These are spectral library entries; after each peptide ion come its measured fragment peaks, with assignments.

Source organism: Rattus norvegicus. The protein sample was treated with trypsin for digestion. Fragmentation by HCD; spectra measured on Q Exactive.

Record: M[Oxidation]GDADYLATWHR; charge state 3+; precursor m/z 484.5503
143.118 7
145.097 12
147.112 28
155.081 7
159.092 19 W immonium
171.076 7
173.092 13
175.119 37 y1
181.061 13
197.128 13
199.071 19
199.180 12
201.123 13
203.066 6
203.120 10
207.112 17
215.139 13
219.079 12
226.118 16
227.066 13
235.107 18
244.165 23
247.075 11
249.159 15
289.186 6
291.165 15
311.171 12
312.179 13 y2
338.146 15
341.217 48
350.135 15
363.200 13
409.181 14
426.246 16
438.214 6
438.270 100
442.157 14 b5-CH4SO
476.218 7
498.257 23 y3
508.255 7
510.263 12
510.766 15
536.281 25
555.288 15
588.343 18
589.313 7
599.303 36 y4
605.220 26 b6-CH4SO
626.325 77
632.330 6
635.353 22
649.331 15
670.339 69 y5
692.386 18
722.293 11
725.396 31
783.419 11 y6
795.399 18
796.403 32
806.409 13
835.380 12
839.467 11
853.336 13 b8
856.437 7
Estimated confidence: 99%

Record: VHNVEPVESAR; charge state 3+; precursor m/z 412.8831
147.113 3
158.092 9 y1-NH3
166.061 4
169.133 17 int. PV-CO
175.119 33 y1
180.105 8
187.071 3
187.143 3
197.128 3 int. PV
211.628 3
220.107 6
227.101 10 int. EP
229.129 4 y2-NH3
237.134 38 b2
246.156 4 y2
290.147 3 b5 2+
295.929 3
308.661 8
309.159 7
317.665 13
329.678 11 y6 2+
333.188 32 y3
338.181 3
338.674 7 b6 2+
341.197 3
342.175 3
351.177 45 b3
359.203 55
379.171 9
381.188 8
383.194 3
390.190 3
390.698 3
422.250 3 a4
444.220 15 y4-H2O
450.244 36 b4
451.255 10
458.272 7
460.225 3
462.229 100 y4
480.219 9 int. HNVE
483.238 3
490.204 7
508.217 3
522.302 10
529.310 4
529.751 3
538.757 7
547.273 11
551.292 3 a5
561.297 25 y5
579.285 56 b5
581.284 3
582.790 8
584.349 8
644.333 3
658.349 39 y6
660.346 3
676.341 3 b6
694.363 3
708.361 16
775.411 3 b7
779.408 15
801.435 3
Estimated confidence: 99%